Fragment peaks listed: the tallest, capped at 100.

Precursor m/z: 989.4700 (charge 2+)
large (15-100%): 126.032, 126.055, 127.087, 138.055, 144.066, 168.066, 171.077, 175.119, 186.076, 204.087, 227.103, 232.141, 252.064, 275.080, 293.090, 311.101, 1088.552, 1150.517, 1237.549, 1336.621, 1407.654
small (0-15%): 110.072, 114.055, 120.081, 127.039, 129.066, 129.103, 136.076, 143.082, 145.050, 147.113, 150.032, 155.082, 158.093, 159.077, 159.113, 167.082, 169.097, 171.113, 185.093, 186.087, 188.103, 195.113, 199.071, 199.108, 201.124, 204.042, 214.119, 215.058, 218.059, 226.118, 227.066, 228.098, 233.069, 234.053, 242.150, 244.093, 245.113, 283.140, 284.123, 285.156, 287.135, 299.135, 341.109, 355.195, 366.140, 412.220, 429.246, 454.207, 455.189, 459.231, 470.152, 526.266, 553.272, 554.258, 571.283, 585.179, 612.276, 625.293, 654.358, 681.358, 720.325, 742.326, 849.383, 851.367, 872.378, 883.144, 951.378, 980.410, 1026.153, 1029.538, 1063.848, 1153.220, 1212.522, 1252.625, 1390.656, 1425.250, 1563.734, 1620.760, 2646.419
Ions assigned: 155.082 [b2-H2O]; 158.093 [y1-NH3]; 175.119 [y1]; 186.087 [AGG internal]; 214.119 [GGV internal]; 285.156 [AGGV internal]; 287.135 [b3]; 454.207 [b6-H2O]; 455.189 [b6-NH3]; 553.272 [b7-H2O]; 554.258 [b7-NH3]; 571.283 [b7]; 625.293 [b8-NH3]; 720.325 [y6]; 851.367 [y7]; 980.410 [y8]; 1150.517 [y10]; 1237.549 [y11]; 1336.621 [y12]; 1407.654 [y13]; 1563.734 [y15]; 1620.760 [y16]
Putative peptide: ATNAGGVAVSGLEMSQNSER (0.99)
Mods: none
Chemical formula: C78H132N26O32S
Monoisotopic mass: 1976.9222 Da
Explained intensity: 23%
Protein's organism: Exaiptasia diaphana
Residues whose order the peaks leave open: A1-N3, G6-V7, G11-L12, S15-E19

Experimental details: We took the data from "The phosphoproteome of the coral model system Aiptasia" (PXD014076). Source species: Exaiptasia diaphana. Conditions of this sample: material: whole anemones; extract: TiO2 phosphopeptide enrichment after high pH fractionation. enzyme=trypsin. Processing: isotope clusters collapsed and converted to charge 1; other peaks left as measured.